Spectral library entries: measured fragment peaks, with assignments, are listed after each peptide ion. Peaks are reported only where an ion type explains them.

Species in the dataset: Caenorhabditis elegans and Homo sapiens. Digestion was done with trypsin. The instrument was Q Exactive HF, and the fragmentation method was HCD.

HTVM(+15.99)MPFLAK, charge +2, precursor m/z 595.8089
86.097   10000 imm. L/I
110.072   8833 imm. H
120.081   5356 imm. F
147.113   4924 y1
129.103   3972 y1-18
157.134   3525 int LA-28
130.087   3049 y1-17
185.129   2573 int LA
84.082   2515 imm. K-17
218.151   2465 y2
239.114   2323 b2
233.165   1914 int FL-28
616.258   1582 b5
201.124   1471 y2-17
245.129   1315 int PF
261.160   1202 int FL
217.134   1169 int PF-28
575.357   1100 y5
358.212   944 int PFL
331.235   774 y3
485.221   734 b4
200.139   595 y2-18
Match probability: 95%

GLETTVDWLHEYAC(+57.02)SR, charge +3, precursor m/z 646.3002
143.118   10000 a2
922.384   5737 y7
171.113   4453 b2
461.695   3645 y7^2
136.076   3506 imm. Y
785.325   3489 y6
185.092   3264 int TT-18
201.123   3076 int TV
656.279   2888 y5
175.120   2634 y1
159.091   2158 imm. W
668.792   1877 y10^2
173.129   1829 int TV-28
1035.476   1760 y8
611.279   1672 y9^2
183.113   1475 int TV-18
1336.560   1404 y10
213.087   1353 int ET-18
768.845   1284 y12^2
215.139   1224 int LE-28
493.216   1160 y4
302.113   986 int DW
316.150   978 int TVD
718.320   929 y11^2
203.102   853 int TT
874.890   803 y14-18^2
660.265   777 y10-17^2
518.238   757 y8^2
1221.562   756 y9
267.110   739 int HE
300.157   724 b3
243.134   688 int LE
231.096   667 int ET
Match probability: 99%